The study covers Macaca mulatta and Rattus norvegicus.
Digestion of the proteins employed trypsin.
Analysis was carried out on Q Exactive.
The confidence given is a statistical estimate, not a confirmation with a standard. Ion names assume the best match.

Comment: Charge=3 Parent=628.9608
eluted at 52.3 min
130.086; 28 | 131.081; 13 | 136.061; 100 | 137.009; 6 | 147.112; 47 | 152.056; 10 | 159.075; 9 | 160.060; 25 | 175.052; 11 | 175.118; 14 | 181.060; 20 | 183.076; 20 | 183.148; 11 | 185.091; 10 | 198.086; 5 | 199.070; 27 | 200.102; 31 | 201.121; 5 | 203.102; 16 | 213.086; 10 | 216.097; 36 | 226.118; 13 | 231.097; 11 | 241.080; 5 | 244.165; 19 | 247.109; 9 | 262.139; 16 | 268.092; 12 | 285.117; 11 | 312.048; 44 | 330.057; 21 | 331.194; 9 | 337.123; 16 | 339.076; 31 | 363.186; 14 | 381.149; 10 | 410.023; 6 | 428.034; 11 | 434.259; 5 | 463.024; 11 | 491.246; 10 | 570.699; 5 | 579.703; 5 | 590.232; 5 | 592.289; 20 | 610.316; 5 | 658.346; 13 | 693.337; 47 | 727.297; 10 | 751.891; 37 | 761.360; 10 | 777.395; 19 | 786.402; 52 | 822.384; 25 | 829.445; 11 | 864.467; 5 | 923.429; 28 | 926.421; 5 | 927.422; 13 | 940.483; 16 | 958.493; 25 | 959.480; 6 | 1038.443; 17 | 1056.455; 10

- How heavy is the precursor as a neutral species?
  Neutral mass = 3 × (m/z − 1.00728) = 1883.861 Da.

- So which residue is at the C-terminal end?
  The residue is lysine (K).

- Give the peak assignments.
  y15-H3PO4++	786.402
y1	147.112
y6	693.337
y14++	751.891
b2	216.097
y1-NH3	130.086
y8	923.429
b2-NH3	199.070
y7	822.384
y5	592.289
y2	262.139
y3	363.186
b3-H3PO4	285.117
y4	491.246
b2-H2O	198.086
b9-H3PO4	864.467

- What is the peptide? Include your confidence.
  1) SQS(ph)PLRGGVTETTQTDK, 0.99

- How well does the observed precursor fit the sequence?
  Against the calculated m/z of 628.9615, the error is -1.1 ppm.

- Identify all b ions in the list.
  b2.

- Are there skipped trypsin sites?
  The count is 1, after R6.